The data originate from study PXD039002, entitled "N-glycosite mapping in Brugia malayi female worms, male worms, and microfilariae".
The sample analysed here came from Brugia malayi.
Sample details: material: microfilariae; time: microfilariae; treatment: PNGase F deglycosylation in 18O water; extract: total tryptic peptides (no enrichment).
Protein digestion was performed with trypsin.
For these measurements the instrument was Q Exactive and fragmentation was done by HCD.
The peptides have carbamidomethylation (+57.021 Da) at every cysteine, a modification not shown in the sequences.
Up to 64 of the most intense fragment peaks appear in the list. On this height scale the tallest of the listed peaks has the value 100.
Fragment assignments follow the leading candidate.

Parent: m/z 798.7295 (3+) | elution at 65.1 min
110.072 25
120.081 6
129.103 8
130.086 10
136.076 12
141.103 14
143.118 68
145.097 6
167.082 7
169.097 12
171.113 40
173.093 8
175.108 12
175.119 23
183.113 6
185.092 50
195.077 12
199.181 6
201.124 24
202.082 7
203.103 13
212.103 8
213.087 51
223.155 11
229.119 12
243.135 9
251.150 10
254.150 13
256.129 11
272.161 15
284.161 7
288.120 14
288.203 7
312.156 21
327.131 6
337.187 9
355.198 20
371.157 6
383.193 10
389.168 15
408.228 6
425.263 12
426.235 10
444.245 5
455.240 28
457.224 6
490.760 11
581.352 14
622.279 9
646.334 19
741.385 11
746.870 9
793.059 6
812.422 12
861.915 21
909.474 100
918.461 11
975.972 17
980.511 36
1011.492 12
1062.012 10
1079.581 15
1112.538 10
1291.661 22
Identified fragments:
y1 +R	175.119
y2 +I	288.203
y3 +H	425.263
y5 +GV	581.352
y6 +C	741.385
y7 +A	812.422
y8 +P	909.474
y8²⁺	455.240
y9 +A	980.511
y9²⁺	490.760
y10 +V	1079.581
y12 +PD	1291.661
y12²⁺	646.334
y14²⁺ +SN	746.870
y16²⁺ +ET	861.915
y17²⁺ +L	918.461
y18²⁺ +D	975.972
y19²⁺ +A	1011.492
y20²⁺ +T	1062.012
y21²⁺ +T	1112.538
b2 +AV	171.113
b3 +T	272.161
b5 +TA	444.245
b3-H2O	254.150
b4-H2O	355.198
b5-H2O	426.235
a2	143.118
p-NH3³⁺	793.059
internal-AP-CO	141.103
internal-TA-CO	145.097
internal-AP	169.097
internal-TA	173.093
internal-TT-CO	175.108
internal-VT-H2O	183.113
internal-PD-CO	185.092
internal-VT	201.124
internal-SN	202.082
internal-TT	203.103
internal-NP	212.103
internal-PD	213.087
internal-HI-CO	223.155
internal-DL	229.119
internal-LE	243.135
internal-HI	251.150
internal-TAD	288.120
internal-PDV	312.156
internal-NPD	327.131
internal-PDVA	383.193
internal-TTAD	389.168
internal-PACGVH	622.279
immonium H	110.072
Interpretation: AVTTADLETSNPDVAPACGVHIR, 99%
Modified residues: only the fixed ones
Molecular formula: C100H164N30O36S
Mass error: +0.9 ppm
Intensity explained: 90%
Protein match: DNA-directed RNA polymerase II subunit RPB3 (Bm2624, A0A1P6BJD5)
Measured neutral mass: 2393.167 Da
Order not shown by the fragments: A1-V2, E8-T9, S10-N11, P12-D13, G19-V20